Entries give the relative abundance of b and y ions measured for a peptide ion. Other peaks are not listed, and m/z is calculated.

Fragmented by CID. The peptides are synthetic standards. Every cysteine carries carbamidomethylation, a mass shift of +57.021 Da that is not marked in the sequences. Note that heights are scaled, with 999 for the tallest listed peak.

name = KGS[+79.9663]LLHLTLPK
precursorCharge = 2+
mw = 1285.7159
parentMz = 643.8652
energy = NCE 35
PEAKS
m/z:186.124 rel:30 ann:b2 | m/z:244.166 rel:679 ann:y2 | m/z:286.194 rel:40 ann:y5 2+ | m/z:290.149 rel:60 ann:b5 2+ | m/z:353.122 rel:50 ann:b3 |
m/z:354.724 rel:20 ann:y6 2+ | m/z:357.250 rel:320 ann:y3 | m/z:411.266 rel:160 ann:y7 2+ | m/z:415.220 rel:270 ann:b7 2+ | m/z:458.297 rel:280 ann:y4 |
m/z:466.206 rel:30 ann:b4 | m/z:467.808 rel:50 ann:y8 2+ | m/z:522.286 rel:260 ann:b9 2+ | m/z:551.307 rel:260 ann:y9 2+ | m/z:570.812 rel:240 ann:b10 2+ |
m/z:571.381 rel:460 ann:y5 | m/z:579.290 rel:250 ann:b5 | m/z:579.818 rel:609 ann:y10 2+ | m/z:708.440 rel:390 ann:y6 | m/z:716.349 rel:180 ann:b6 |
m/z:821.524 rel:170 ann:y7 | m/z:829.433 rel:260 ann:b7 | m/z:930.481 rel:170 ann:b8 | m/z:934.608 rel:220 ann:y8 | m/z:1043.565 rel:999 ann:b9 |
m/z:1101.607 rel:30 ann:y9 | m/z:1140.618 rel:70 ann:b10 | m/z:1158.628 rel:190 ann:y10
//

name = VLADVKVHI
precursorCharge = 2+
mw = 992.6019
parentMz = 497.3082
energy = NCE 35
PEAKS
m/z:213.160 rel:340 ann:b2 | m/z:269.161 rel:110 ann:y2 | m/z:284.197 rel:70 ann:b3 | m/z:298.200 rel:110 ann:y5 2+ | m/z:355.713 rel:40 ann:y6 2+ |
m/z:368.229 rel:80 ann:y3 | m/z:391.232 rel:809 ann:y7 2+ | m/z:399.224 rel:120 ann:b4 | m/z:431.761 rel:320 ann:b8 2+ | m/z:447.774 rel:519 ann:y8 2+ |
m/z:595.393 rel:230 ann:y5 | m/z:626.387 rel:10 ann:b6 | m/z:710.420 rel:270 ann:y6 | m/z:725.456 rel:60 ann:b7 | m/z:781.457 rel:999 ann:y7 |
m/z:862.515 rel:60 ann:b8 | m/z:894.541 rel:40 ann:y8
//

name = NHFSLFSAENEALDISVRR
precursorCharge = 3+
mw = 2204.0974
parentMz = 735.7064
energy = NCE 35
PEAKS
m/z:252.109 rel:70 ann:b2 | m/z:315.706 rel:70 ann:y5 2+ | m/z:399.178 rel:60 ann:b3 | m/z:465.280 rel:20 ann:y8 2+ | m/z:486.210 rel:10 ann:b4 |
m/z:586.823 rel:40 ann:y10 2+ | m/z:599.294 rel:20 ann:b5 | m/z:630.405 rel:50 ann:y5 | m/z:651.344 rel:20 ann:y11 2+ | m/z:686.863 rel:60 ann:y12 2+ |
m/z:730.379 rel:30 ann:y13 2+ | m/z:746.362 rel:10 ann:b6 | m/z:803.913 rel:290 ann:y14 2+ | m/z:860.455 rel:130 ann:y15 2+ | m/z:904.431 rel:679 ann:b8 |
m/z:977.505 rel:999 ann:y17 2+ | m/z:1016.000 rel:10 ann:b18 2+ | m/z:1575.707 rel:20 ann:b14
//

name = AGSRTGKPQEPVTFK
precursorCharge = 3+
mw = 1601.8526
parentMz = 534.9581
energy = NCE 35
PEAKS
m/z:198.118 rel:20 ann:y3 2+ | m/z:294.181 rel:130 ann:y2 | m/z:296.179 rel:20 ann:y5 2+ | m/z:329.685 rel:30 ann:b7 2+ | m/z:372.199 rel:50 ann:b4 |
m/z:378.212 rel:80 ann:b8 2+ | m/z:395.229 rel:90 ann:y3 | m/z:424.729 rel:40 ann:y7 2+ | m/z:442.241 rel:50 ann:b9 2+ | m/z:473.247 rel:999 ann:b5 |
m/z:494.297 rel:20 ann:y4 | m/z:506.762 rel:270 ann:b10 2+ | m/z:530.268 rel:60 ann:b6 | m/z:555.289 rel:40 ann:b11 2+ | m/z:565.814 rel:30 ann:y10 2+ |
m/z:591.350 rel:440 ann:y5 | m/z:604.823 rel:240 ann:b12 2+ | m/z:616.338 rel:70 ann:y11 2+ | m/z:655.347 rel:270 ann:b13 2+ | m/z:658.363 rel:829 ann:b7 |
m/z:694.388 rel:20 ann:y12 2+ | m/z:720.393 rel:569 ann:y6 | m/z:728.881 rel:549 ann:b14 2+ | m/z:737.904 rel:310 ann:y13 2+ | m/z:766.415 rel:40 ann:y14 2+ |
m/z:848.451 rel:70 ann:y7 | m/z:883.474 rel:30 ann:b9 | m/z:945.504 rel:110 ann:y8 | m/z:1012.517 rel:70 ann:b10
//